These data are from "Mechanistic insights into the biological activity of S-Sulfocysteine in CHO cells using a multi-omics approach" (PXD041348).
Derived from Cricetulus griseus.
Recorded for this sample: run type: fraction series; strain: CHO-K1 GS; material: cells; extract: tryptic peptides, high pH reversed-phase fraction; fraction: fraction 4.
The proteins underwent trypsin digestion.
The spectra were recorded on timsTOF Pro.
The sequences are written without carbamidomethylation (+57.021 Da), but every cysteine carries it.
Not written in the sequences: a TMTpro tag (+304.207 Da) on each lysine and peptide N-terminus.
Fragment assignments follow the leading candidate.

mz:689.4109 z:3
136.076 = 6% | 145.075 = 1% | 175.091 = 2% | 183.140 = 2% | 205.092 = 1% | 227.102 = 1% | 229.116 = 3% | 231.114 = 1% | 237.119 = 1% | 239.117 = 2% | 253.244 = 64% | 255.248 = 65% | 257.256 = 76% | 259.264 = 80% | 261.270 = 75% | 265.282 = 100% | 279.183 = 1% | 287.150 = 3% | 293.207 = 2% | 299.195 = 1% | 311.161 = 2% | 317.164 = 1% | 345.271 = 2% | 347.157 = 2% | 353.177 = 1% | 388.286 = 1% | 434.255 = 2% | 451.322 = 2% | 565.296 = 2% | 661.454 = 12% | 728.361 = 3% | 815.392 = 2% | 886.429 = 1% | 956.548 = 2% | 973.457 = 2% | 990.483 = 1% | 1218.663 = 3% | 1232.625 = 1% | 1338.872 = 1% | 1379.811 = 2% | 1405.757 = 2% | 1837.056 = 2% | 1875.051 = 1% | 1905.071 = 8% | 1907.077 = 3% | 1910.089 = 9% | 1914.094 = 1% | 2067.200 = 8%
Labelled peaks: 136.076: imm Y, 434.255: b1, 451.322: y1, 565.296: b2, 661.454: y3, 728.361: b3, 815.392: b4, 886.429: b5, 973.457: b6, 1338.872: y7, 1405.757: b7
Best candidate: EMYSASKPLK 0.90
Calculated monoisotopic mass: 2065.2063 Da
Precursor error: +2.2 ppm
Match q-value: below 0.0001
Protein match: Adenosylhomocysteinase (Ahcy, G3HAN8)
Species: Cricetulus griseus
Measured neutral mass: 2065.211 Da